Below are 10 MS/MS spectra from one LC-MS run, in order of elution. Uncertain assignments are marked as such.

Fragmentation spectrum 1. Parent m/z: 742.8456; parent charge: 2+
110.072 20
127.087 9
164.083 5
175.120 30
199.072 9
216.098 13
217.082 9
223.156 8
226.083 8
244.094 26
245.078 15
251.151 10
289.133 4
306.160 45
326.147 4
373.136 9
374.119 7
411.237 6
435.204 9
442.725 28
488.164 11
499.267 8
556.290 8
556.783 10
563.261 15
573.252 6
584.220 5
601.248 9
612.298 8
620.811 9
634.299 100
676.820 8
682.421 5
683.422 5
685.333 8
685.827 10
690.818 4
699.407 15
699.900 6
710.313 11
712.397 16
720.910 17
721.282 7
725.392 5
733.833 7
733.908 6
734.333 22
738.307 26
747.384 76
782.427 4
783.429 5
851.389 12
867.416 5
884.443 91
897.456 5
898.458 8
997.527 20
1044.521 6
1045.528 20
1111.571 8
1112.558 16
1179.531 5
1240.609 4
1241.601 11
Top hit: N(deam)EENLHIAQEMR
ID confidence: 90%
Lower-ranked matches: NEEN(deam)LHIAQEMR (confidence 5%)
Theoretical neutral mass: 1483.6725 Da; Intensity explained: 78%; Neutral mass: 1483.677 Da
Labelled peaks under the best match:
110.072 20 Imm-H
127.087 9 unknown
164.083 5 unknown
175.120 30 y1
199.072 9 unknown
216.098 13 int(EN-28)
217.082 9 a2
223.156 8 int(LH-28)
226.083 8 int(EN-18)
244.094 26 int(EN)
245.078 15 b2
251.151 10 int(LH)
289.133 4 y2-17
306.160 45 y2
326.147 4 unknown
373.136 9 int(EEN)
374.119 7 b3
411.237 6 unknown
435.204 9 y3
442.725 28 y7^2
488.164 11 b4
499.267 8 y8^2
556.290 8 y9^2
556.783 10 unknown
563.261 15 y4
573.252 6 a5
584.220 5 b5-17
601.248 9 b5
612.298 8 y10-17^2
620.811 9 y10^2
634.299 100 y5
676.820 8 y11-17^2
682.421 5 unknown
683.422 5 unknown
685.333 8 y11^2
685.827 10 unknown
690.818 4 unknown
699.407 15 unknown
699.900 6 unknown
710.313 11 a6
712.397 16 unknown
720.910 17 unknown
721.282 7 b6-17
725.392 5 unknown
733.833 7 precursor-18^2
733.908 6 unknown
734.333 22 precursor-17^2
738.307 26 b6
747.384 76 y6
782.427 4 unknown
783.429 5 unknown
851.389 12 b7
867.416 5 y7-17
884.443 91 y7
897.456 5 unknown
898.458 8 unknown
997.527 20 y8
1044.521 6 unknown
1045.528 20 unknown
1111.571 8 y9
1112.558 16 unknown
1179.531 5 b10
1240.609 4 y10
1241.601 11 unknown

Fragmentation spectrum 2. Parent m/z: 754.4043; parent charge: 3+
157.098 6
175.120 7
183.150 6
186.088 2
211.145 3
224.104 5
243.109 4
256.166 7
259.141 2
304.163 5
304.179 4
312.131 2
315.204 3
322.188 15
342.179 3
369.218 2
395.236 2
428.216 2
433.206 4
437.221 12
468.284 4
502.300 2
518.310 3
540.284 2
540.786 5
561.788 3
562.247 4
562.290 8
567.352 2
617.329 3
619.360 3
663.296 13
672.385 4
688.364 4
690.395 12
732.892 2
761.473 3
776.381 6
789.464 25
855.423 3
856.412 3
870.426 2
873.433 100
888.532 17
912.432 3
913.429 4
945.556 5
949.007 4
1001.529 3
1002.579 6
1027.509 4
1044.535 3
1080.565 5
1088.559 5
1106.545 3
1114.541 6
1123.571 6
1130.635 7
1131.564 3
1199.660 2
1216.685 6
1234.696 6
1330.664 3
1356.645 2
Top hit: AIHPVTAVVGGQSK(carb)PLTEEER
ID confidence: 90%
Theoretical neutral mass: 2260.1812 Da; Intensity explained: 79%; Neutral mass: 2260.191 Da
Labelled peaks:
157.098 6 int(VG)
175.120 7 y1
183.150 6 int(PL-28)
186.088 2 int(GQ)
211.145 3 int(PL)
224.104 5 unknown
243.109 4 int(GGQ)
256.166 7 int(VVG)
259.141 2 int(SK(carb))
304.163 5 y2
304.179 4 b3-18
312.131 2 unknown
315.204 3 unknown
322.188 15 b3
342.179 3 int(VGGQ)
369.218 2 int(PVTA)
395.236 2 b8^2
428.216 2 y7-18^2
433.206 4 y3
437.221 12 y7^2
468.284 4 int(PVTAV)
502.300 2 unknown
518.310 3 b5
540.284 2 unknown
540.786 5 unknown
561.788 3 unknown
562.247 4 y4
562.290 8 unknown
567.352 2 int(PVTAVV)
617.329 3 unknown
619.360 3 b6
663.296 13 y5
672.385 4 b7-18
688.364 4 unknown
690.395 12 b7
732.892 2 unknown
761.473 3 a8
776.381 6 y6
789.464 25 b8
855.423 3 y7-18
856.412 3 y7-17
870.426 2 unknown
873.433 100 y7
888.532 17 b9
912.432 3 unknown
913.429 4 unknown
945.556 5 b10
949.007 4 unknown
1001.529 3 unknown
1002.579 6 b11
1027.509 4 y8-17
1044.535 3 y8
1080.565 5 unknown
1088.559 5 unknown
1106.545 3 unknown
1114.541 6 y9-17
1123.571 6 unknown
1130.635 7 b12
1131.564 3 y9
1199.660 2 b13-18
1216.685 6 unknown
1234.696 6 unknown
1330.664 3 unknown
1356.645 2 y12-17

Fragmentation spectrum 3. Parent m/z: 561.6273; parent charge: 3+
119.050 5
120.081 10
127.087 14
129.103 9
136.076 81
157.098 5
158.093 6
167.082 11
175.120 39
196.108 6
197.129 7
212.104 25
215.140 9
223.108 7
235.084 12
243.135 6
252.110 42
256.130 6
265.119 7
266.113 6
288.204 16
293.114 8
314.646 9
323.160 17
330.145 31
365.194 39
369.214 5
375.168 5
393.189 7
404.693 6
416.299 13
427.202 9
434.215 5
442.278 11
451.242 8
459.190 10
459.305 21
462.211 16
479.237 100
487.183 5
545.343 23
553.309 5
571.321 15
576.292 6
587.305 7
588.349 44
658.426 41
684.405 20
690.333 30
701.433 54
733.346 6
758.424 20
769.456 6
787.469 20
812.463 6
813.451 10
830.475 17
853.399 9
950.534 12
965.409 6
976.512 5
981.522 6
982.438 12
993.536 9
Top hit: NHLNPNYELEK(carb)LR
ID confidence: 90%
Theoretical neutral mass: 1681.8536 Da; Intensity explained: 67%; Neutral mass: 1681.860 Da
Labelled peaks:
119.050 5 unknown
120.081 10 unknown
127.087 14 unknown
129.103 9 unknown
136.076 81 Imm-Y
157.098 5 unknown
158.093 6 y1-17
167.082 11 unknown
175.120 39 y1
196.108 6 unknown
197.129 7 unknown
212.104 25 int(NP)
215.140 9 int(EL-28)
223.108 7 unknown
235.084 12 b2-17
243.135 6 int(EL)
252.110 42 b2
256.130 6 unknown
265.119 7 int(YE-28)
266.113 6 unknown
288.204 16 y2
293.114 8 int(YE)
314.646 9 unknown
323.160 17 unknown
330.145 31 unknown
365.194 39 b3
369.214 5 unknown
375.168 5 int(PNY)
393.189 7 unknown
404.693 6 unknown
416.299 13 unknown
427.202 9 b7^2
434.215 5 unknown
442.278 11 y3-17
451.242 8 a4
459.190 10 unknown
459.305 21 y3
462.211 16 b4-17
479.237 100 b4
487.183 5 unknown
545.343 23 unknown
553.309 5 unknown
571.321 15 y4-17
576.292 6 b5
587.305 7 unknown
588.349 44 y4
658.426 41 unknown
684.405 20 y5-17
690.333 30 b6
701.433 54 y5
733.346 6 unknown
758.424 20 unknown
769.456 6 unknown
787.469 20 unknown
812.463 6 y6-18
813.451 10 y6-17
830.475 17 y6
853.399 9 b7
950.534 12 unknown
965.409 6 b8-17
976.512 5 y7-17
981.522 6 unknown
982.438 12 b8
993.536 9 y7

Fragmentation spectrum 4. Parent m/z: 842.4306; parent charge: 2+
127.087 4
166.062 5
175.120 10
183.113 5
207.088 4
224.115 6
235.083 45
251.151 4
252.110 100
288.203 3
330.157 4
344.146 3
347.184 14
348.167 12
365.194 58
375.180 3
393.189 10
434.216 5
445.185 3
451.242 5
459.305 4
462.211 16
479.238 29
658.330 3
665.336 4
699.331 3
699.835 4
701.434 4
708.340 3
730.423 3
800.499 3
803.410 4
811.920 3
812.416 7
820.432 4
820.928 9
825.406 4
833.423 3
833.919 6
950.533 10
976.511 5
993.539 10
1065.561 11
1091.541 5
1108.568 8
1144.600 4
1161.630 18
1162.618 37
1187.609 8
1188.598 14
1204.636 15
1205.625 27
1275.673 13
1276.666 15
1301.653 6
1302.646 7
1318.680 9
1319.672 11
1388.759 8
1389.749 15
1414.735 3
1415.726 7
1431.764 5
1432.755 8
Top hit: NHLNPNYE(co2)LEKLR
ID confidence: 35%
Lower-ranked matches: NHLNPNYELE(co2)KLR (confidence 35%)
Neutral mass: 1682.847 Da
Labelled peaks under the best match:
127.087 4 unknown
166.062 5 unknown
175.120 10 y1
183.113 5 unknown
207.088 4 unknown
224.115 6 a2
235.083 45 b2-17
251.151 4 int(HL)
252.110 100 b2
288.203 3 y2
330.157 4 unknown
344.146 3 unknown
347.184 14 b3-18
348.167 12 b3-17
365.194 58 b3
375.180 3 unknown
393.189 10 unknown
434.216 5 unknown
445.185 3 unknown
451.242 5 a4
459.305 4 unknown
462.211 16 b4-17
479.238 29 b4
658.330 3 unknown
665.336 4 unknown
699.331 3 unknown
699.835 4 unknown
701.434 4 unknown
708.340 3 unknown
730.423 3 unknown
800.499 3 unknown
803.410 4 unknown
811.920 3 unknown
812.416 7 unknown
820.432 4 unknown
820.928 9 unknown
825.406 4 unknown
833.423 3 precursor-18^2
833.919 6 precursor-17^2
950.533 10 unknown
976.511 5 y7-18
993.539 10 unknown
1065.561 11 unknown
1091.541 5 y8-17
1108.568 8 y8
1144.600 4 unknown
1161.630 18 unknown
1162.618 37 unknown
1187.609 8 y9-18
1188.598 14 y9-17
1204.636 15 unknown
1205.625 27 y9
1275.673 13 unknown
1276.666 15 unknown
1301.653 6 y10-18
1302.646 7 y10-17
1318.680 9 unknown
1319.672 11 y10
1388.759 8 unknown
1389.749 15 unknown
1414.735 3 y11-18
1415.726 7 y11-17
1431.764 5 unknown
1432.755 8 y11

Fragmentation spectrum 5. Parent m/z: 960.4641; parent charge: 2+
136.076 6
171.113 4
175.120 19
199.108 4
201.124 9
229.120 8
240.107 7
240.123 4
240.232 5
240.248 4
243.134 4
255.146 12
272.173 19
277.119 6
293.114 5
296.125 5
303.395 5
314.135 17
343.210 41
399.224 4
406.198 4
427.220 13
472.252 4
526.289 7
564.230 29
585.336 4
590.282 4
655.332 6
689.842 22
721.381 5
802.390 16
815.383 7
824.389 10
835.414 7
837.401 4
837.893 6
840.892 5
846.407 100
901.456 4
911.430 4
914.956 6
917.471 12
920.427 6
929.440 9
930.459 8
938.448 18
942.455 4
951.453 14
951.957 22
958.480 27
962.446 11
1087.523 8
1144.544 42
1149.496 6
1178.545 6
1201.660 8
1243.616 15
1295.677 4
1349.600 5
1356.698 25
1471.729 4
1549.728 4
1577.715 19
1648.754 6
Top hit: VEPTDLVGEGVGC(cam)LEAPR + a sodium ion in place of a proton (+21.982 Da) (site open)
ID confidence: 90%
Neutral mass: 1918.914 Da
Labelled peaks:
136.076 6 unknown
171.113 4 int(PT-28)
175.120 19 y1
199.108 4 int(PT)
201.124 9 int(DL-28)
229.120 8 int(DL)
240.107 7 unknown
240.123 4 unknown
240.232 5 unknown
240.248 4 unknown
243.134 4 int(LE)
255.146 12 y2-17
272.173 19 y2
277.119 6 unknown
293.114 5 unknown
296.125 5 int(PTD-18)
303.395 5 unknown
314.135 17 int(PTD)
343.210 41 y3
399.224 4 int(LVGE)
406.198 4 unknown
427.220 13 int(PTDL)
472.252 4 y4
526.289 7 int(PTDLV)
564.230 29 b5
585.336 4 y5
590.282 4 unknown
655.332 6 unknown
689.842 22 unknown
721.381 5 unknown
802.390 16 y7
815.383 7 unknown
824.389 10 unknown
835.414 7 y16^2
837.401 4 unknown
837.893 6 unknown
840.892 5 unknown
846.407 100 unknown
901.456 4 y8
911.430 4 unknown
914.956 6 unknown
917.471 12 unknown
920.427 6 unknown
929.440 9 unknown
930.459 8 unknown
938.448 18 unknown
942.455 4 unknown
951.453 14 precursor-18^2
951.957 22 precursor-17^2
958.480 27 y9
962.446 11 b9
1087.523 8 y10
1144.544 42 y11
1149.496 6 unknown
1178.545 6 unknown
1201.660 8 unknown
1243.616 15 y12
1295.677 4 unknown
1349.600 5 unknown
1356.698 25 y13
1471.729 4 y14
1549.728 4 a15
1577.715 19 b15
1648.754 6 b16

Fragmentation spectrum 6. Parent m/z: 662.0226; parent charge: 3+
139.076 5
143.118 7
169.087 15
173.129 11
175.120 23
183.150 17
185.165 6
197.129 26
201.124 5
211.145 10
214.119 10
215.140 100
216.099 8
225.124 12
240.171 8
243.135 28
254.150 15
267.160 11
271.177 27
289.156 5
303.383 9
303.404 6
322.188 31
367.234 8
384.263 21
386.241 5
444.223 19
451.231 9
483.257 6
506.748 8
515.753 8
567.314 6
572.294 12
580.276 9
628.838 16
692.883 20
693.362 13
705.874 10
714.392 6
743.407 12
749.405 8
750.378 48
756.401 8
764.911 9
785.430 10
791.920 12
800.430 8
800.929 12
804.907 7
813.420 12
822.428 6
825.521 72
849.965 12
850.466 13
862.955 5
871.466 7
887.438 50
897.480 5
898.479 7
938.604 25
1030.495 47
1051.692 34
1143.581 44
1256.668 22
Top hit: EIVNTKLIE(cam)HGLEEFR
ID confidence: 45%
Lower-ranked matches: EIVNTK(cam)LIEHGLEEFR (confidence 30%)
Neutral mass: 1983.046 Da
Labelled peaks under the best match:
139.076 5 unknown
143.118 7 unknown
169.087 15 unknown
173.129 11 unknown
175.120 23 y1
183.150 17 unknown
185.165 6 unknown
197.129 26 unknown
201.124 5 unknown
211.145 10 unknown
214.119 10 unknown
215.140 100 a2
216.099 8 unknown
225.124 12 b2-18
240.171 8 unknown
243.135 28 b2
254.150 15 unknown
267.160 11 unknown
271.177 27 unknown
289.156 5 unknown
303.383 9 unknown
303.404 6 unknown
322.188 31 y2
367.234 8 unknown
384.263 21 unknown
386.241 5 unknown
444.223 19 y7^2
451.231 9 y3
483.257 6 unknown
506.748 8 unknown
515.753 8 unknown
567.314 6 unknown
572.294 12 unknown
580.276 9 y4
628.838 16 unknown
692.883 20 unknown
693.362 13 y5
705.874 10 y11-17^2
714.392 6 y11^2
743.407 12 unknown
749.405 8 unknown
750.378 48 y6
756.401 8 y12-17^2
764.911 9 y12^2
785.430 10 unknown
791.920 12 unknown
800.430 8 unknown
800.929 12 unknown
804.907 7 unknown
813.420 12 y13-17^2
822.428 6 unknown
825.521 72 unknown
849.965 12 unknown
850.466 13 unknown
862.955 5 y14-17^2
871.466 7 y14^2
887.438 50 y7
897.480 5 unknown
898.479 7 unknown
938.604 25 unknown
1030.495 47 unknown
1051.692 34 unknown
1143.581 44 unknown
1256.668 22 unknown

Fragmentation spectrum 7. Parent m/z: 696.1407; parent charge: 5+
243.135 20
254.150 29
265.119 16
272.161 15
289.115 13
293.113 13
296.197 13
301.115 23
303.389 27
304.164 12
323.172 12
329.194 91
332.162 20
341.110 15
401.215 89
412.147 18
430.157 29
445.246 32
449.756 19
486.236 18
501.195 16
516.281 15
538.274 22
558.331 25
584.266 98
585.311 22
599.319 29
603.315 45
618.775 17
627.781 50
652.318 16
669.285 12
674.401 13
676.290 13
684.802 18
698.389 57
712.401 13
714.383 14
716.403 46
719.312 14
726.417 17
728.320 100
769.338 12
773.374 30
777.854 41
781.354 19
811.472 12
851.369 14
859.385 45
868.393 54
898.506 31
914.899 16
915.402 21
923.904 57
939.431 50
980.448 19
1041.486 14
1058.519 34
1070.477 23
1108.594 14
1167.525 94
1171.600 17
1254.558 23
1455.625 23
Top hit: VTAPAYLISVAENDAIEYVSNSPMASENHPER selected as M+2
ID confidence: 98%
Theoretical neutral mass: 3473.6409 Da; Intensity explained: 75%; Protein's organism: Methanococcus maripaludis; Neutral mass: 3475.667 Da (M+2 peak)
Labelled peaks:
243.135 20 int(IE)
254.150 29 b3-18
265.119 16 int(EY-28)
272.161 15 b3
289.115 13 int(SNS)
293.113 13 int(EY)
296.197 13 unknown
301.115 23 int(NDA)
303.389 27 unknown
304.164 12 y2
323.172 12 unknown
329.194 91 unknown
332.162 20 int(PAY)
341.110 15 unknown
401.215 89 y3
412.147 18 unknown
430.157 29 int(AEND)
445.246 32 int(PAYL)
449.756 19 unknown
486.236 18 unknown
501.195 16 unknown
516.281 15 unknown
538.274 22 y4
558.331 25 int(PAYLI)
584.266 98 y10^2
585.311 22 unknown
599.319 29 unknown
603.315 45 b6
618.775 17 y11-18^2
627.781 50 y11^2
652.318 16 y5
669.285 12 unknown
674.401 13 unknown
676.290 13 y12-17^2
684.802 18 y12^2
698.389 57 b7-18
712.401 13 unknown
714.383 14 unknown
716.403 46 b7
719.312 14 y13-18^2
726.417 17 unknown
728.320 100 y13^2
769.338 12 y14-17^2
773.374 30 unknown
777.854 41 y14^2
781.354 19 y6
811.472 12 b8-18
851.369 14 y7-17
859.385 45 y15^2
868.393 54 y7
898.506 31 b9-18
914.899 16 y16-18^2
915.402 21 y16-17^2
923.904 57 y16^2
939.431 50 y8
980.448 19 y17^2
1041.486 14 unknown
1058.519 34 unknown
1070.477 23 y9
1108.594 14 unknown
1167.525 94 y10
1171.600 17 unknown
1254.558 23 y11
1455.625 23 y13

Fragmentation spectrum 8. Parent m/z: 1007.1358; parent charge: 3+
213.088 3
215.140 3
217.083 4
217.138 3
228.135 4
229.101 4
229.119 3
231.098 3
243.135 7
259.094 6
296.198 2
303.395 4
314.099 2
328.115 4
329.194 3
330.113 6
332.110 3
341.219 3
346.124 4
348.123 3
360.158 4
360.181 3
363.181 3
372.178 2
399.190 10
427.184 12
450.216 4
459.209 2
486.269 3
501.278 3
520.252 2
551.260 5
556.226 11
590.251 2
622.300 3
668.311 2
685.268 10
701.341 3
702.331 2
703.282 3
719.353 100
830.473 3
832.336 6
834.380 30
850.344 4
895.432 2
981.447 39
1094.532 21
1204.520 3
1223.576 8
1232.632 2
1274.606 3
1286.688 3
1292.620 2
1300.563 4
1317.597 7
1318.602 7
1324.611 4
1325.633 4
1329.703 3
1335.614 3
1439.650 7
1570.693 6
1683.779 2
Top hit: no confident match
Neutral mass: 3018.386 Da

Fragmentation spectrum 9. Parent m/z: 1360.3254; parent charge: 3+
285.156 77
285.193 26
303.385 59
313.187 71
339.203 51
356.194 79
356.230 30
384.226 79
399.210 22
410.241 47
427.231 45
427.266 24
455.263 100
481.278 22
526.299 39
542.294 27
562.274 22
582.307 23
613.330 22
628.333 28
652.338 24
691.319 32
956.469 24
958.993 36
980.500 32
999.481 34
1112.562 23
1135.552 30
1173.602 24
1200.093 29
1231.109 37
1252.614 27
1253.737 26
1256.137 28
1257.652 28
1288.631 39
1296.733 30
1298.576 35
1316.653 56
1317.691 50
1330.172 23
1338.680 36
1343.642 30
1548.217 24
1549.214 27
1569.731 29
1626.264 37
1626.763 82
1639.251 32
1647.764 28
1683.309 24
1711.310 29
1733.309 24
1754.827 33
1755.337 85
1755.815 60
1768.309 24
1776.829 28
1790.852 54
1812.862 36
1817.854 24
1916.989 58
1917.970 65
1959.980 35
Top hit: AAVAAAASGISVC(cam)M(ox)ATGNSNAGVN(deam)GWYLSQLLHKEYHSR
ID confidence: 85%
Theoretical neutral mass: 4077.9425 Da; Intensity explained: 30%; Protein's organism: Methanococcus maripaludis; Neutral mass: 4077.954 Da
Labelled peaks:
285.156 77 int(AAAA)
285.193 26 a4
303.385 59 unknown
313.187 71 b4
339.203 51 unknown
356.194 79 unknown
356.230 30 a5
384.226 79 b5
399.210 22 y3
410.241 47 unknown
427.231 45 unknown
427.266 24 a6
455.263 100 b6
481.278 22 unknown
526.299 39 b7
542.294 27 unknown
562.274 22 y4
582.307 23 unknown
613.330 22 b8
628.333 28 unknown
652.338 24 b9-18
691.319 32 y5
956.469 24 y7
958.993 36 y15^2
980.500 32 unknown
999.481 34 unknown
1112.562 23 unknown
1135.552 30 unknown
1173.602 24 unknown
1200.093 29 unknown
1231.109 37 unknown
1252.614 27 unknown
1253.737 26 unknown
1256.137 28 unknown
1257.652 28 unknown
1288.631 39 unknown
1296.733 30 unknown
1298.576 35 unknown
1316.653 56 unknown
1317.691 50 unknown
1330.172 23 unknown
1338.680 36 unknown
1343.642 30 unknown
1548.217 24 unknown
1549.214 27 unknown
1569.731 29 unknown
1626.264 37 unknown
1626.763 82 unknown
1639.251 32 unknown
1647.764 28 unknown
1683.309 24 unknown
1711.310 29 unknown
1733.309 24 unknown
1754.827 33 unknown
1755.337 85 unknown
1755.815 60 unknown
1768.309 24 y32-18^2
1776.829 28 unknown
1790.852 54 unknown
1812.862 36 y33^2
1817.854 24 unknown
1916.989 58 y15
1917.970 65 unknown
1959.980 35 unknown

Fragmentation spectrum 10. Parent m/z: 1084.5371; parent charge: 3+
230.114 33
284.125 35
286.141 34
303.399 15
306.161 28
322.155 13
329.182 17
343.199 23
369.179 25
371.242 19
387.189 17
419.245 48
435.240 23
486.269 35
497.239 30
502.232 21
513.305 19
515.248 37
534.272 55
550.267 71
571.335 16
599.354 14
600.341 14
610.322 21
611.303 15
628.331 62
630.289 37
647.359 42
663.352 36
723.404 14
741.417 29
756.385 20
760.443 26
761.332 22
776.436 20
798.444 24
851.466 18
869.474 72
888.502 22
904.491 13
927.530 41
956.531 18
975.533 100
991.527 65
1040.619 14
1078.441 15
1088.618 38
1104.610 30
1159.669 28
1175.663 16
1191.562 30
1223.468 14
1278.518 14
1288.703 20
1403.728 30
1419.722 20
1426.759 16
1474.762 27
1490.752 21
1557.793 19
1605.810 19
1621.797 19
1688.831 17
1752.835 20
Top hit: DAVTQILGAPADFAQMM(ox)ADEAISQILDLMR selected as M+1
ID confidence: 55%
Lower-ranked matches: DAVTQILGAPADFAQM(ox)MADEAISQILDLMR selected as M+1 (confidence 45%)
Protein's organism: Methanococcus maripaludis; Neutral mass: 3250.589 Da (M+1 peak)
Labelled peaks under the best match:
230.114 33 int(TQ)
284.125 35 int(PAD)
286.141 34 b3
303.399 15 unknown
306.161 28 y2
322.155 13 unknown
329.182 17 int(VTQ)
343.199 23 int(TQI)
369.179 25 b4-18
371.242 19 unknown
387.189 17 b4
419.245 48 y3
435.240 23 unknown
486.269 35 unknown
497.239 30 b5-18
502.232 21 int(PADFA)
513.305 19 unknown
515.248 37 b5
534.272 55 y4
550.267 71 unknown
571.335 16 unknown
599.354 14 unknown
600.341 14 a6
610.322 21 b6-18
611.303 15 b6-17
628.331 62 b6
630.289 37 int(PADFAQ)
647.359 42 y5
663.352 36 unknown
723.404 14 b7-18
741.417 29 b7
756.385 20 unknown
760.443 26 y6
761.332 22 unknown
776.436 20 unknown
798.444 24 b8
851.466 18 b9-18
869.474 72 b9
888.502 22 y7
904.491 13 unknown
927.530 41 unknown
956.531 18 unknown
975.533 100 y8
991.527 65 unknown
1040.619 14 unknown
1078.441 15 unknown
1088.618 38 y9
1104.610 30 unknown
1159.669 28 unknown
1175.663 16 unknown
1191.562 30 y21^2
1223.468 14 unknown
1278.518 14 unknown
1288.703 20 y11
1403.728 30 y12
1419.722 20 unknown
1426.759 16 unknown
1474.762 27 y13
1490.752 21 unknown
1557.793 19 y14-64
1605.810 19 unknown
1621.797 19 y14
1688.831 17 y15-64
1752.835 20 y15

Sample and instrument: Sample origin: Methanococcus maripaludis. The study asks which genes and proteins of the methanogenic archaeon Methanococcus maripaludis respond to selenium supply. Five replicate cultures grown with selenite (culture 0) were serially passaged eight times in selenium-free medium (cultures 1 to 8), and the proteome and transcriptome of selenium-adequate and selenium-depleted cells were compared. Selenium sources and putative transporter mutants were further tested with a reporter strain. Experimental condition: strain: JJ (DSM 2067); genome: CP026606; material: cells; medium: McSe medium. The proteins had been digested by trypsin. Acquired on Q Exactive with HCD.